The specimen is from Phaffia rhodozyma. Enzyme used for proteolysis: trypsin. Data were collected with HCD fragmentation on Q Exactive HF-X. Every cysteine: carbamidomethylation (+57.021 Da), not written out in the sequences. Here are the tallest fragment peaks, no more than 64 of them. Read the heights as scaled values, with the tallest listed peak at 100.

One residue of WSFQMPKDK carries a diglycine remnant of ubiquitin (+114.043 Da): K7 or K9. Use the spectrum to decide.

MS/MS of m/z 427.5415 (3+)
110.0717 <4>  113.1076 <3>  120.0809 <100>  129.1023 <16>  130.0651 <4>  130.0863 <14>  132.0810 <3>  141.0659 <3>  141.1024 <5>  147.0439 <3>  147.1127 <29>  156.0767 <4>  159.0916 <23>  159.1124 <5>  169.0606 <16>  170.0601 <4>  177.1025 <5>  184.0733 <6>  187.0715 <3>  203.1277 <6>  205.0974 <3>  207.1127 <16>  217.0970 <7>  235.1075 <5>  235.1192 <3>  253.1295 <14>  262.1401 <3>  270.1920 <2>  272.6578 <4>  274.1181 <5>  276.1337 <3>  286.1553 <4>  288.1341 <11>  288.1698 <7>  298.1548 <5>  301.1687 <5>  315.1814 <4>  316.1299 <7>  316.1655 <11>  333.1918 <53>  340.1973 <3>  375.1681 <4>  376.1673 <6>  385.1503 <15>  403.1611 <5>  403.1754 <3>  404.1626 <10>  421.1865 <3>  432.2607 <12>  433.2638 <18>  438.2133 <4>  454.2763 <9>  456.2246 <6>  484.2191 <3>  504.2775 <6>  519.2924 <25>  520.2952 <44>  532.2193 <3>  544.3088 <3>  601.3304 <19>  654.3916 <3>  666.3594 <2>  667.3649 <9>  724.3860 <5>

A modification at K7 accounts for y1+ at 147.1127 and y2+ at 262.1401, whereas one at K9 does not. The modification is placed on K7, which gives WSFQMPK(gg)DK.

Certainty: 99%
What each peak is: F immonium 120.0809 | y1-H2O+ 129.1023 | y1-NH3+ 130.0863 | y1+ 147.1127 | W immonium 159.0916 | y2+ 262.1401 | b2+ 274.1181 | y4++ 301.1687 | b3-H2O+ 403.1754 | b3+ 421.1865 | y3+ 504.2775 | b4-NH3+ 532.2193 | y4+ 601.3304